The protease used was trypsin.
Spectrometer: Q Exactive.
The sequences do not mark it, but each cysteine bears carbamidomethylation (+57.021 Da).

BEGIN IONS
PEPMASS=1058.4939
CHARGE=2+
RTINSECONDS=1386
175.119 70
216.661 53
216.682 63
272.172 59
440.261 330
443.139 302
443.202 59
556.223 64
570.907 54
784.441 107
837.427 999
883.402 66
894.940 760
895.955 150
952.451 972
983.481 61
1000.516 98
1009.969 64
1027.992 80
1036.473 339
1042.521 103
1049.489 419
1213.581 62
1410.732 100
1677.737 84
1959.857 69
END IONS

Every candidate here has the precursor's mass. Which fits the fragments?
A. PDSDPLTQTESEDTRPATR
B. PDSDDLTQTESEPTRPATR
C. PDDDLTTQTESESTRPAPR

Candidate C, PDDDLTTQTESESTRPAPR. Matched b and y fragment ions: 3 for A, 3 for B and 11 for C.

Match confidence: confident
Peak assignments:
mz,ion
175.119,y1
272.172,y2
440.261,y4
443.139,b4
556.223,b5
784.441,y7
837.427,y15^2
894.940,y16^2
952.451,y17^2
983.481,y9-NH3
1000.516,y9
1009.969,y18^2
1049.489,p-H2O^2
1213.581,y11-NH3